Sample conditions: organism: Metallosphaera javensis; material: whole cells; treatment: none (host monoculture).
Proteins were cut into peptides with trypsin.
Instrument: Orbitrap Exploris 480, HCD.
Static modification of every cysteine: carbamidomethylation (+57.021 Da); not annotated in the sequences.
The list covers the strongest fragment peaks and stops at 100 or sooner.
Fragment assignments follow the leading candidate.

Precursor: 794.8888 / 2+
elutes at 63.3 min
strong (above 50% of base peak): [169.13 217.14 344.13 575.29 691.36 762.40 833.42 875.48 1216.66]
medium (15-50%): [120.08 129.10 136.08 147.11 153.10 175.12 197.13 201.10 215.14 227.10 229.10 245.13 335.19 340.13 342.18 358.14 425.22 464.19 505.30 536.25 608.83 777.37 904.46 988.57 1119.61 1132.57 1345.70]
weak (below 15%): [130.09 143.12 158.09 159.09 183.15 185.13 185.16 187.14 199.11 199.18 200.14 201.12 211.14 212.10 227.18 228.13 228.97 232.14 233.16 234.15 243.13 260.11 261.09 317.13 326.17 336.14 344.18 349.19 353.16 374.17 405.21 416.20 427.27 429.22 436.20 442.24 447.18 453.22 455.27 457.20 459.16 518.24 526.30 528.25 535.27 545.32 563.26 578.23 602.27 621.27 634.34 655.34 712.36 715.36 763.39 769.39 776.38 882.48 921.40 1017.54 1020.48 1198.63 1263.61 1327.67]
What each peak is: 833.42: y8 | 904.46: y9 | 129.10: y1-18 | 1132.57: y11 | 147.11: y1 | 536.25: y5 | 1017.54: y10 | 1263.61: y12 | 405.21: y4 | 234.15: y2 | 130.09: y1-17 | 201.12: a2 | 518.24: y5-18 | 326.17: b3
Suggested sequence: LDPMDIAPTVMGNSK (prob. 0.90)
Modifications: none
Elemental formula: C67H113N17O23S2
Monoisotopic mass: 1587.7637 Da
Share of listed intensity explained: 13%
Bonds covered: 9 of 14
Order not fixed by the main ion series: L1-P3, P8-V10, G12-N13
Probable second peptide in the scan: IMEPMLLAGEGITSK, 2+, precursor 795.42. Ions: 245.13: b2 | 335.19: y3 | 374.17: b3 | 505.30: y5 | 602.27: b5 | 691.36: y7 | 715.36: b6 | 762.40: y8 | 875.48: y9 | 988.57: y10 | 1119.61: y11 | 1216.66: y12 | 1345.70: y13